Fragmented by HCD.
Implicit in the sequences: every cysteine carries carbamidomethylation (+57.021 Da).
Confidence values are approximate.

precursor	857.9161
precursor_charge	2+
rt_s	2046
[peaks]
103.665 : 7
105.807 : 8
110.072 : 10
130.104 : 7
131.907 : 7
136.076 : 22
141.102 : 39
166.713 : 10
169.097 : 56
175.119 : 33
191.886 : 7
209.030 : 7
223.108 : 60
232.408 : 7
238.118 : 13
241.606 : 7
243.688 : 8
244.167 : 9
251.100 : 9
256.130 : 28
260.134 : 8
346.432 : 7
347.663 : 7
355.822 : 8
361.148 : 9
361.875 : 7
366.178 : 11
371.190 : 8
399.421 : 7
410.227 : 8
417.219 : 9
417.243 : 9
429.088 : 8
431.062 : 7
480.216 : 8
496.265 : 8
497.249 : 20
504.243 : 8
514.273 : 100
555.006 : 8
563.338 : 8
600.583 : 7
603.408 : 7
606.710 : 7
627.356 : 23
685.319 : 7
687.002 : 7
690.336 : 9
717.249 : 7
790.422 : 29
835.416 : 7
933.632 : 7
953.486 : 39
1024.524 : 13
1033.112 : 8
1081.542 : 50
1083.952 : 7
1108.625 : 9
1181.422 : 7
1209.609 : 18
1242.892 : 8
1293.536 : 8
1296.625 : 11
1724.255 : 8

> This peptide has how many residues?
It has 16 residues.

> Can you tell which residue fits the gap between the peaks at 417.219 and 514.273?
The interval measures 97.054 and matches proline (P), residue mass 97.053.

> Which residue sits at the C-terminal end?
R (arginine).

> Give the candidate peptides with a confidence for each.
SYPASQGAYYIPGQGR (prob. 0.99)

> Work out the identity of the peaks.
y5 514.273 | a2 223.108 | int(PA) 169.097 | y10 1081.542 | int(PA-CO) 141.102 | y8 953.486 | y1 175.119 | y7 790.422 | int(PAS) 256.130 | y6 627.356 | imm Y 136.076 | y5-NH3 497.249 | y11 1209.609 | int(PAS-H2O) 238.118 | y9 1024.524 | y12 1296.625 | y4 417.219 | b2 251.100 | y9-NH3^2 504.243

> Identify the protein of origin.
Eukaryotic translation initiation factor 4 gamma 1 (EIF4G1, Q04637), residues 95 to 110.

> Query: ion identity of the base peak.
Assignment for m/z 514.273: y5, i.e. the last 5 residues (PGQGR), charge 1+.